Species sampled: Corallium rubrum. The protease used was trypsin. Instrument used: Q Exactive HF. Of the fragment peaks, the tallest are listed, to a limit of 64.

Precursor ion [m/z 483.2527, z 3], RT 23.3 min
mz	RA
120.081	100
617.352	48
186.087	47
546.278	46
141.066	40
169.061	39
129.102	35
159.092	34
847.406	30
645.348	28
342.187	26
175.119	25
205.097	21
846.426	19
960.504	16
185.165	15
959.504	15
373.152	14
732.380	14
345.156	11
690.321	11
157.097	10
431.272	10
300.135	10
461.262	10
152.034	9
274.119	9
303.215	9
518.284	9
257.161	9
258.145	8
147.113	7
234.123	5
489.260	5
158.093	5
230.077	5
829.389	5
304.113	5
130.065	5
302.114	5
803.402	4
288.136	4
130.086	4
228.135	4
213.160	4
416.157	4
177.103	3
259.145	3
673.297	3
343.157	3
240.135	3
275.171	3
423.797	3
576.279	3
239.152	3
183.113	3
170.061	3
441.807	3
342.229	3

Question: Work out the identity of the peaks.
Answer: [(175.12, "y1 +R"), (303.22, "y2 +K"), (431.27, "y3 +Q"), (617.35, "y4 +W"), (732.38, "y5 +D"), (846.43, "y6 +N"), (959.50, "y7 +L"), (186.09, "b2 +AN"), (829.39, "y6-NH3"), (169.06, "b2-NH3"), (373.15, "b4-NH3"), (158.09, "a2"), (129.10, "internal GV-CO"), (157.10, "internal GV"), (177.10, "internal FG-CO"), (185.17, "internal VL-CO"), (205.10, "internal FG"), (213.16, "internal VL"), (228.14, "internal LN"), (230.08, "internal ND"), (257.16, "internal QK"), (274.12, "internal DW-CO"), (302.11, "internal DW"), (416.16, "internal NDW"), (120.08, "immonium F"), (159.09, "immonium W"), (960.50, "y7+i")]

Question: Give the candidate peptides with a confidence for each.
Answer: ANFGVLNDWQKR [99%]

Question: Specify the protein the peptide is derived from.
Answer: Scleritin (I1VRM5), residues 78 to 89.

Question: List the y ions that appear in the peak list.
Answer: y1, y2, y3, y4, y5, y6 and y7.

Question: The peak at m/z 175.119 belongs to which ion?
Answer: The ion at m/z 175.119 is y1, corresponding to the last residue (R), charge 1+.